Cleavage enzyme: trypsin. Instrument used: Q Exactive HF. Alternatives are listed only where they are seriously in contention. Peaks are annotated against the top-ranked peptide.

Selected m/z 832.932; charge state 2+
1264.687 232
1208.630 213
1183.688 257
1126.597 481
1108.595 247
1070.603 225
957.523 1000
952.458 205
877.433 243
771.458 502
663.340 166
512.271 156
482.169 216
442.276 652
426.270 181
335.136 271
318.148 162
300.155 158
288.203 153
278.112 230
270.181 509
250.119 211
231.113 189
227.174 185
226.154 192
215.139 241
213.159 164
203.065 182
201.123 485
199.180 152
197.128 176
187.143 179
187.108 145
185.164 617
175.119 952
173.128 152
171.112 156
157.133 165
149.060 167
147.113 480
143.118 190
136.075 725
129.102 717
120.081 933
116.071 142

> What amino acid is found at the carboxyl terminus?
Lysine (K)

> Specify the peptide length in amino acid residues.
15 residues in total.

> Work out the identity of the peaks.
y1-H2O: 129.10
Imm-Y: 136.08
y1: 147.11
a2: 250.12
b2: 278.11
int IGE: 300.16
int GM(ox)L: 318.15
b3: 335.14
b4: 482.17
int PTAEL: 512.27
y7: 771.46
y9: 957.52
y10: 1070.60
y11: 1183.69

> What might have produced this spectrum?
NYGM(ox)LIGEPTAELIK
Estimated confidence: 0.99

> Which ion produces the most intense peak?
m/z 957.523 corresponds to y9, i.e. the last 9 residues (GEPTAELIK), charge 1+.